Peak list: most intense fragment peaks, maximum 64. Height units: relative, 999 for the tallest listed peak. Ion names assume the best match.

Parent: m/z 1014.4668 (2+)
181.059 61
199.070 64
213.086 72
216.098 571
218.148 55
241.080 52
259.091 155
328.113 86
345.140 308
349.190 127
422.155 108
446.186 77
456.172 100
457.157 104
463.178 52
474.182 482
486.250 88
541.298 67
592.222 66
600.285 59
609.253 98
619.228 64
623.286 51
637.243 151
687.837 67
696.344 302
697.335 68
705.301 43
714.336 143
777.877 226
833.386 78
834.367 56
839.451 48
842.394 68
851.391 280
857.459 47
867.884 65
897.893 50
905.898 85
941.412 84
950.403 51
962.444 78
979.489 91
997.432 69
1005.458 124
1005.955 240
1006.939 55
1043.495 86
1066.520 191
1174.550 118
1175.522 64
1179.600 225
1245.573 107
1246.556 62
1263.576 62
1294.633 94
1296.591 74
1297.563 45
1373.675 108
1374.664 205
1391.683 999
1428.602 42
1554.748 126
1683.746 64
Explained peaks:
- y2, 218.148
- y3, 349.190
- y4, 486.250
- y5, 600.285
- y6, 714.336
- y7, 851.391
- y8, 979.489
- y9, 1066.520
- y10, 1179.600
- y11, 1294.633
- y12, 1391.683
- y12^2, 696.344
- y13, 1554.748
- y13^2, 777.877
- y14^2, 842.394
- b2, 216.098
- b3, 345.140
- b4, 474.182
- b5, 637.243
- b15^2, 905.898
- b16^2, 941.412
- y7-17, 834.367
- y12-18, 1373.675
- y12-17, 1374.664
- y12-17^2, 687.837
- y14-18^2, 833.386
- b2-17, 199.070
- b3-17, 328.113
- b4-18, 456.172
- b4-17, 457.157
- b5-18, 619.228
- b11-18, 1296.591
- b11-17, 1297.563
- a4, 446.186
- a5, 609.253
- precursor-18^2, 1005.458
- precursor-17^2, 1005.955
- PD internal, 213.086
- EE-18 internal, 241.080
- EE internal, 259.091
- EEY internal, 422.155
- PDLSK internal, 541.298
What it could be:
* SQEEYPDLSKHNNHMAK [99%]
PTMs: none
Calculated monoisotopic mass: 2026.9167 Da
Error: +1.2 ppm
Matched intensity: 83%
Cleavages seen: 15 of 16
Protein: Creatine kinase M-type (Ckm, A6J8N1)
Stretches of unproven order: S1-Q2

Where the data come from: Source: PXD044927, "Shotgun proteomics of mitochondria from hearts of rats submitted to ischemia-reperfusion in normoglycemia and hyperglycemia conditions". Source organism: Rattus norvegicus. Conditions of this sample: material: cardiac mitochondria; treatment: ex vivo ischemia-reperfusion; medium: hyperglycemic Krebs-Henseleit buffer. Digestion protease: trypsin. The peptides were measured on Q Exactive HF.